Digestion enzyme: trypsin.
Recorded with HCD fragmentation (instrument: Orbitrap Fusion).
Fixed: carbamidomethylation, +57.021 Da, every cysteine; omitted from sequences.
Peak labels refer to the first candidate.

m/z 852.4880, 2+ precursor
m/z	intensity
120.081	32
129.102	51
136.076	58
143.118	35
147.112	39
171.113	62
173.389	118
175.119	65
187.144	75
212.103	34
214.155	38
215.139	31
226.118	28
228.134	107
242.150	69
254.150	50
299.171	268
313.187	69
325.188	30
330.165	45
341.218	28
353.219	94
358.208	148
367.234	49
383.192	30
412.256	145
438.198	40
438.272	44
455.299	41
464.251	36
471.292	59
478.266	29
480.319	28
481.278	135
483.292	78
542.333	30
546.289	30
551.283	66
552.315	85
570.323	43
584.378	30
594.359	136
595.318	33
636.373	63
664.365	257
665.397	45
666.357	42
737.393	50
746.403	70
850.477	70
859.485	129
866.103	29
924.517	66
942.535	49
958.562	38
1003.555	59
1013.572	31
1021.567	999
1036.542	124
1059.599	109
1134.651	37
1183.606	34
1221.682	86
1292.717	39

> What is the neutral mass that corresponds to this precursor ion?
1702.961 Da, i.e. (m/z − 1.00728) × 2.

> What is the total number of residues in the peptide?
Number of residues: 17.

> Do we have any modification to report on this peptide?
Negative.

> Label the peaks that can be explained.
147.112,y1
358.208,y3
471.292,y4
584.378,y5
924.517,y9
1021.567,y10
1134.651,y11
1221.682,y12
1292.717,y13
171.113,b2
299.171,b3
412.256,b4
483.292,b5
570.323,b6
129.102,y1-H2O
1003.555,y10-H2O
552.315,b6-H2O
665.397,b7-H2O
143.118,a2
455.299,a5
542.333,a6
212.103,PN internal
214.155,QL-CO internal
226.118,PAG internal
228.134,VQ internal
242.150,QL internal
313.187,QLA internal
325.188,LPN internal
341.218,VQL internal
438.198,PPAGD internal
438.272,ILPN internal
551.283,PPAGDI internal

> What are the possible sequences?
AVQLASLPPAGDILPNK (confidence 99%)